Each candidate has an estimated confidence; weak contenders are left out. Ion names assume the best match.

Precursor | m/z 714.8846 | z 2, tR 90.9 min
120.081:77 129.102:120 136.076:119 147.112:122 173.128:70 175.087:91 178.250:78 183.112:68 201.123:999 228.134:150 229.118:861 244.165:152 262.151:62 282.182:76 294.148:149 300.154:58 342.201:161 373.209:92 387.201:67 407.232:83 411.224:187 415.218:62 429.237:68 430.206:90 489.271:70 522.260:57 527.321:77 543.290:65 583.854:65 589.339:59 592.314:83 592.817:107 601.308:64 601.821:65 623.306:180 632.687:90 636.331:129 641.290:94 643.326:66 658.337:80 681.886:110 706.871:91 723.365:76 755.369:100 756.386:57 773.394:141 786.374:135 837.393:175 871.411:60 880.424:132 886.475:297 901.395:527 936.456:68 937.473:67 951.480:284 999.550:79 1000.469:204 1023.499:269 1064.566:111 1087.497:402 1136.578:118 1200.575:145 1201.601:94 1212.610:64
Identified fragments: y1 (147.112) | y2 (244.165) | y5 (489.271) | y6 (636.331) | y7 (773.394) | y7++ (387.201) | y8 (886.475) | y9 (999.550) | y11++ (658.337) | b2 (228.134) | b3 (430.206) | b4 (543.290) | y1-H2O (129.102) | y4-NH3 (415.218) | y7-H2O (755.369) | y10-H2O++ (592.314) | F immonium (120.081) | y10-H2O++ isotope (592.817)
Top hit: LNW[Oxidation]ILHFGTSPK (prob. 90%)
Modifications: oxidation on W3 | Elemental formula: C68H101N17O17 | Calculated mass: 1427.7561 Da | Error: -1.0 ppm | Explained intensity: 22% | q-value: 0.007

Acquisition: The sample: organism: Saccharomyces cerevisiae. Proteins were digested with trypsin. How were the ions fragmented? By HCD.